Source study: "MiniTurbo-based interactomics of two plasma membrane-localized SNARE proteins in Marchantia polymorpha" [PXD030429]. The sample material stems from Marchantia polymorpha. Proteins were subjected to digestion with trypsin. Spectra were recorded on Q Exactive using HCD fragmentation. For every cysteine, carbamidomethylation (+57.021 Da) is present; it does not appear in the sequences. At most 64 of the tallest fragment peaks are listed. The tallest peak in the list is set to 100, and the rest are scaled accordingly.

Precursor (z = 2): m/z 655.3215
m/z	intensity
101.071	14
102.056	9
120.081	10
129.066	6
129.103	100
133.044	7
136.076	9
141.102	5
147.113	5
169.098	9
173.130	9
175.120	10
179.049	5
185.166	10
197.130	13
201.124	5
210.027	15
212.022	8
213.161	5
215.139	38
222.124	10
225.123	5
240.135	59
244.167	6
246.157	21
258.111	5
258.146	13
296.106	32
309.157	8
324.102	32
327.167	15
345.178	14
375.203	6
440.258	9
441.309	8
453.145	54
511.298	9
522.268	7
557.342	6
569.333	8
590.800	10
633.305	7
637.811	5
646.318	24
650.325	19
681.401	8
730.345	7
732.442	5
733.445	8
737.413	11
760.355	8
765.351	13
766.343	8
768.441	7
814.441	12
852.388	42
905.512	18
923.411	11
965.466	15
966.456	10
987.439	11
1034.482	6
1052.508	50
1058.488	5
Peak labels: [(175.12, "y1 +R"), (246.16, "y2 +A"), (375.20, "y3 +E"), (522.27, "y4 +F"), (650.33, "y5 +Q"), (765.35, "y6 +D"), (852.39, "y7 +S"), (965.47, "y8 +L"), (1052.51, "y9 +S"), (590.80, "y10++ +K"), (258.15, "b2 +EK"), (345.18, "b3 +S"), (633.31, "y5-NH3"), (1034.48, "y9-H2O"), (240.14, "b2-H2O"), (327.17, "b3-H2O"), (440.26, "b4-H2O"), (102.06, "a1"), (646.32, "precursor-H2O++"), (101.07, "imm(Q)"), (120.08, "imm(F)")]
Candidate: EKSLSDQFEAR (0.99)
Modifications: none
Formula: C55H88N16O21
Monoisotopic mass: 1308.6310 Da
Precursor error: -1.9 ppm
From protein: Ribosomal protein L19 (AXG93_1062s1260, A0A176W4P0)
Protein positions: 152-162
Stretches of unproven order: none
Apparently also in the isolation window: RATEGASGAADAPAPAPVEPK/3 at m/z 655.00, with y1 147.11, y2 244.17, y5 569.33, b8 730.35, y9 905.51, b12 1058.49